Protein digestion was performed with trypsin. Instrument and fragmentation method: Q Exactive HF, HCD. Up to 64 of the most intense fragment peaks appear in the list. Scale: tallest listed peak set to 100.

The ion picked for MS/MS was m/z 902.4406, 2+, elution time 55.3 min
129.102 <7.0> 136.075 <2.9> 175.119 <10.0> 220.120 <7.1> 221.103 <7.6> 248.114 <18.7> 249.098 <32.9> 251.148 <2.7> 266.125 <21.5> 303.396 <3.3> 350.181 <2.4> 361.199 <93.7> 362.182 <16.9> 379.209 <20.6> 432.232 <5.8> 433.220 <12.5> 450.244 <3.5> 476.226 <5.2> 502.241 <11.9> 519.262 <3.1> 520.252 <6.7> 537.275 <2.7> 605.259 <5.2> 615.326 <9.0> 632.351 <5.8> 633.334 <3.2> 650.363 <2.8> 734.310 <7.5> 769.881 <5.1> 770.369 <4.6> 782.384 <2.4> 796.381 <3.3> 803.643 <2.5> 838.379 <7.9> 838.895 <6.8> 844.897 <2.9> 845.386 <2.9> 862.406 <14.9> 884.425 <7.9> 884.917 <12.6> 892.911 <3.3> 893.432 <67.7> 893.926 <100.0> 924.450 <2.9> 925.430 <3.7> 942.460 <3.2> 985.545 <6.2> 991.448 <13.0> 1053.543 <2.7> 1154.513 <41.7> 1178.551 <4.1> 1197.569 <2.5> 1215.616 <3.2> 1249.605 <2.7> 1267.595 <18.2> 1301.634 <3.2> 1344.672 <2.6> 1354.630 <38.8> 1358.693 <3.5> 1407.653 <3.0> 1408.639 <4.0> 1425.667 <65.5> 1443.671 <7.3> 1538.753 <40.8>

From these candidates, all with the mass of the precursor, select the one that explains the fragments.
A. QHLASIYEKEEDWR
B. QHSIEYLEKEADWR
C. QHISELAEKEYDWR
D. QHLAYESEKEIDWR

A, which is QHLASIYEKEEDWR. Totals of matched b and y ions: 19 for A, 7 for B, 9 for C and 11 for D.

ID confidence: 0.99
What each peak is:
175.119  y1+
361.199  y2+
476.226  y3+
734.310  y5+
862.406  y6+
991.448  y7+
1154.513  y8+
1267.595  y9+
1354.630  y10+
1425.667  y11+
1538.753  y12+
769.881  y12++
266.125  b2+
379.209  b3+
450.244  b4+
537.275  b5+
650.363  b6+
942.460  b8+
1443.671  b12+
845.386  y6-NH3+
1407.653  y11-H2O+
1408.639  y11-NH3+
248.114  b2-H2O+
249.098  b2-NH3+
362.182  b3-NH3+
432.232  b4-H2O+
433.220  b4-NH3+
519.262  b5-H2O+
520.252  b5-NH3+
632.351  b6-H2O+
633.334  b6-NH3+
924.450  b8-H2O+
1053.543  b9-NH3+
893.432  p-H2O++
893.926  p-NH3++
251.148  HL internal
136.075  imm. Y